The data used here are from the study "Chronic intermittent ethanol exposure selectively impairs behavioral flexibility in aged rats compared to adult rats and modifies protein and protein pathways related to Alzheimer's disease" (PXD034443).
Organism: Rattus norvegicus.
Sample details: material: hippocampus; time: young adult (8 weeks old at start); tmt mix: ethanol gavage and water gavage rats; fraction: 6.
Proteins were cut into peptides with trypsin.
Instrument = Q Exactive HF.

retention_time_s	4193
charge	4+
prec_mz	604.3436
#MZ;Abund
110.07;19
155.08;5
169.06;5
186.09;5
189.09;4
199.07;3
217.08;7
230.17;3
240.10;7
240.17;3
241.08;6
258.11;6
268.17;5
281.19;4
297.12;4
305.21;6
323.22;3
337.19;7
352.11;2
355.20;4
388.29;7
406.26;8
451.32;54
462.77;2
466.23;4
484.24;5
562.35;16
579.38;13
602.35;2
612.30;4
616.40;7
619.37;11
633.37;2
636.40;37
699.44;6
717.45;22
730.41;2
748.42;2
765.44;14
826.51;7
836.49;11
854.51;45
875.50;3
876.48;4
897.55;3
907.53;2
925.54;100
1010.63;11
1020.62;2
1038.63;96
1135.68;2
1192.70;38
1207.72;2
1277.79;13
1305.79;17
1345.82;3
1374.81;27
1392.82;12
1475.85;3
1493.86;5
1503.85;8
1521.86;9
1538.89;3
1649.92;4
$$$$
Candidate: (tmtpro)-TPLTHALPGLSEQEGQK(tmtpro) 99%
Modifications: a TMTpro tag on the N-terminus and a TMTpro tag on K17
Molecular formula: C94[13C]14H178N24[15N]4O33
Monoisotopic mass: 2413.3462 Da
Precursor error: -0.4 ppm
Matched intensity: 91%
Bonds covered: 15 of 16
From protein: Glypican-1 (Gpc1, A0ABK0L6Z9)
Protein positions: 512-528
Protein's organism: Rattus norvegicus
Neutral mass: 2413.345 Da
Residues whose order the peaks leave open: P2-L3
Assignments: 110.07 -> Imm-H, 155.08 -> internal-PG, 186.09 -> internal-GQ, 189.09 -> internal-SE-CO, 199.07 -> internal-SE-H2O, 217.08 -> internal-SE, 240.10 -> internal-EQ-H2O, 258.11 -> internal-EQ, 268.17 -> internal-LPG, 305.21 -> cleaved tag, 355.20 -> internal-PGLS, 406.26 -> b1, 451.32 -> y1, 484.24 -> internal-PGLSE, 562.35 -> y2-NH3, 579.38 -> y2, 612.30 -> internal-PGLSEQ, 616.40 -> b3, 619.37 -> y3-NH3, 633.37 -> internal-PLTHAL, 636.40 -> y3, 699.44 -> b4-H2O, 717.45 -> b4, 748.42 -> y4-NH3, 765.44 -> y4, 826.51 -> a5, 836.49 -> b5-H2O, 854.51 -> b5, 875.50 -> y5-H2O, 876.48 -> y5-NH3, 897.55 -> a6, 907.53 -> b6-H2O, 925.54 -> b6, 1010.63 -> a7, 1020.62 -> b7-H2O, 1038.63 -> b7, 1135.68 -> b8, 1192.70 -> b9, 1277.79 -> a10, 1305.79 -> b10, 1374.81 -> b11-H2O, 1392.82 -> b11, 1493.86 -> a12, 1503.85 -> b12-H2O, 1521.86 -> b12, 1649.92 -> b13